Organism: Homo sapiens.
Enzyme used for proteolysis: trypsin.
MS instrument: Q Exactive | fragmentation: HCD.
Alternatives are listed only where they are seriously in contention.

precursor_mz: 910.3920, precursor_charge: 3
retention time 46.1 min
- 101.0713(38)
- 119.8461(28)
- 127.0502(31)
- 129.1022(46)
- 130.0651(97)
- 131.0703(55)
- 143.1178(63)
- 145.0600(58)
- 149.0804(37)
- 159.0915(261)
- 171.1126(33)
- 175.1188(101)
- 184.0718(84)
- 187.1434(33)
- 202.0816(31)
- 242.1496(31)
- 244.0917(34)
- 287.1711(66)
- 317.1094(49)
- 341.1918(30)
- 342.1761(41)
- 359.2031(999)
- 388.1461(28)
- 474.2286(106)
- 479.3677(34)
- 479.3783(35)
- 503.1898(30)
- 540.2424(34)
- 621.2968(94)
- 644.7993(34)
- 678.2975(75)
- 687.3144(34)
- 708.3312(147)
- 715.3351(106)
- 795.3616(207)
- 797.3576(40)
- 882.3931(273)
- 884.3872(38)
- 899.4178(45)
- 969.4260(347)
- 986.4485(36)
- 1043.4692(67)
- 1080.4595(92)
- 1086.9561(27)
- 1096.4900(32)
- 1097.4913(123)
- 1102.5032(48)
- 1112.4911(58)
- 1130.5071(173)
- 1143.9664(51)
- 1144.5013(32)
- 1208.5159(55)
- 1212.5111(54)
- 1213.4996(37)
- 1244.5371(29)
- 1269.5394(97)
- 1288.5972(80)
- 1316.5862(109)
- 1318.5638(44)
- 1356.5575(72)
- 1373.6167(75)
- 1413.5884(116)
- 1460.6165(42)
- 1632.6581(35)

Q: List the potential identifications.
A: GSGLEDRPSSGSWGSGDQSSSSFDPSR - 0.99

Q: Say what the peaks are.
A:
y1: 175.12
y3: 359.20
y4: 474.23
y5: 621.30
y6: 708.33
y7: 795.36
y8: 882.39
y9: 969.43
y10: 1097.49
y11: 1212.51
y12: 1269.54
y13: 1356.56
y14: 1413.59
b2: 145.06
b3: 202.08
b7: 715.34
b9: 899.42
b10: 986.45
b11: 1043.47
b12: 1130.51
b13: 1316.59
b14: 1373.62
b14²⁺: 687.31
b15: 1460.62
y3-H2O: 341.19
y3-NH3: 342.18
y10-NH3: 1080.46
y10-H2O²⁺: 540.24
b2-H2O: 127.05
b3-H2O: 184.07
b12-H2O: 1112.49
b14-H2O²⁺: 678.30
a12: 1102.50
a13: 1288.60
int. GL-CO: 143.12
int. GL: 171.11
int. DQ: 244.09
int. GSGD: 317.11
int. SGDQ: 388.15
imm Q: 101.07
imm W: 159.09

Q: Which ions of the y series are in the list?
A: y1, y3, y4, y5, y6, y7, y8, y9, y10, y11, y12, y13 and y14.